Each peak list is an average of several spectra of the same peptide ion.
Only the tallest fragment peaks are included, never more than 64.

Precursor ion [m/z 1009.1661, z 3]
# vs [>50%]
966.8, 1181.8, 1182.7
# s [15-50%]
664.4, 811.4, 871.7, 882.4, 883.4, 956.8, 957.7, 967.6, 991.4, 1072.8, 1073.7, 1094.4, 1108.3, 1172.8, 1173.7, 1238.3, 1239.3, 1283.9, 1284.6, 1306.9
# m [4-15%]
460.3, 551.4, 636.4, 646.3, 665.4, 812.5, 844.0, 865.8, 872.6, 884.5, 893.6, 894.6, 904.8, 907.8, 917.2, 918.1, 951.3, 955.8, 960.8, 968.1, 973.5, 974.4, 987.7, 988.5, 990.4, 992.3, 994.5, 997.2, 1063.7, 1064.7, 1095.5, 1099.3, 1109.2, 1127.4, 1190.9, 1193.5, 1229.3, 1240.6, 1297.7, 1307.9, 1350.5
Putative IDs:
- GGAEVHIFAPDVPQMHVIDHTKGEPSEK [90%]
Mods: none; Monoisotopic mass: 3024.4764 Da; Bonds covered: 13 of 27; Protein: ES1 protein homolog, mitochondrial (P56571); Taxon: Rattus norvegicus; Order not shown by the fragments: G2-V5, P10-D11, P13-H16, D19-K22, G23-E24, P25-K28
Ions assigned: 460.3 y4, 551.4 b6, 636.4 a7, 646.3 y6, 664.4 b7, 665.4 b7 isotope, 811.4 b8, 812.5 b8 isotope, 844.0 b16++, 871.7 y23+++, 882.4 b9, 883.4 b9 isotope, 893.6 b17++, 917.2 y16++, 966.8 y17++, 990.4 y27+++, 994.5 y9-H2O, 1063.7 y19-H2O++, 1072.8 y19++, 1094.4 b11, 1095.5 b11 isotope, 1108.3 y20++, 1127.4 y10, 1181.8 y21++, 1190.9 b22++, 1193.5 b12, 1238.3 y22++, 1240.6 y11, 1283.9 b24++, 1297.7 y23-H2O++, 1306.9 y23++

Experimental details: The sample is from Rattus norvegicus. Fragmentation method: CID. Fragment m/z values are accurate only to about 0.5.